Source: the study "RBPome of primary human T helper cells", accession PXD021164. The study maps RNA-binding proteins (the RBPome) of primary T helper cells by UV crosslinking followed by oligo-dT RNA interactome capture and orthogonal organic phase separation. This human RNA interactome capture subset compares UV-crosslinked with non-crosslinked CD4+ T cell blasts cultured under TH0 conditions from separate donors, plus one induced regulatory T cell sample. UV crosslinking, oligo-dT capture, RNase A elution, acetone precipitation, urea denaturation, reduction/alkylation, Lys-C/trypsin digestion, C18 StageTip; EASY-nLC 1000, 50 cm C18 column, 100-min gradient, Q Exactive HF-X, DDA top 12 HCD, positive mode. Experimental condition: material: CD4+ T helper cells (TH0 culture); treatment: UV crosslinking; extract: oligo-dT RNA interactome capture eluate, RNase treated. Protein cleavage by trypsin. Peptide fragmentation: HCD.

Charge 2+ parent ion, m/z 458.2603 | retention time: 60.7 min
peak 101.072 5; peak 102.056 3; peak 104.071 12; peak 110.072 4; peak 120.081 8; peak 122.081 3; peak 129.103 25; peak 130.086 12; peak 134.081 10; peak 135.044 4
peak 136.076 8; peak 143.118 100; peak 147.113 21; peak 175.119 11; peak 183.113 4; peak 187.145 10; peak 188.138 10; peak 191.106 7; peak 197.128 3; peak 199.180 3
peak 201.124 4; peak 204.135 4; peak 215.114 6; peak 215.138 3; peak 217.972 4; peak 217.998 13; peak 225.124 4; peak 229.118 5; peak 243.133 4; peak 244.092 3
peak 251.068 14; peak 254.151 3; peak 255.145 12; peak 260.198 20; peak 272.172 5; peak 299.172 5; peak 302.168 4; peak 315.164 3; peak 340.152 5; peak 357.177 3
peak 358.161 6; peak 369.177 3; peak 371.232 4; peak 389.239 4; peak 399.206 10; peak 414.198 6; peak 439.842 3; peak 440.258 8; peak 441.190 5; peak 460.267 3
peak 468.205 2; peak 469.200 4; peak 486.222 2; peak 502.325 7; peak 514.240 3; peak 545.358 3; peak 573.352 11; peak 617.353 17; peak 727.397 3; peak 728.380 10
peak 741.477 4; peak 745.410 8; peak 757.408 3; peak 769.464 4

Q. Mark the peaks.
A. imm. Q 101.072 | imm. E 102.056 | y1-H2O 129.103 | y1-NH3 130.086 | a1 143.118 | y1 147.113 | internal-DL-CO 201.124 | internal-LE-CO 215.138 | internal-LE-H2O 225.124 | internal-DL 229.118 | internal-LE 243.133 | internal-QD 244.092 | y2 260.198 | b2 299.172 | internal-DLE-H2O 340.152 | internal-QDL 357.177 | internal-DLE 358.161 | y3-H2O 371.232 | y3 389.239 | b3 414.198 | internal-QDLE 486.222 | y4 502.325 | y5 617.353 | y6-H2O 727.397 | y6-NH3 728.380 | y6 745.410

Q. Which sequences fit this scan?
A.
- [Carbamidomethyl]-LQDLELK - fairly confident, 90%

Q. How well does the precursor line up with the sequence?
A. The calculated m/z is 458.2609, so the error is -1.4 ppm.

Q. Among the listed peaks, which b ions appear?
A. b2 and b3.

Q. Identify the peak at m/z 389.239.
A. m/z 389.239 = y3; the last 3 residues (ELK), charge 1+.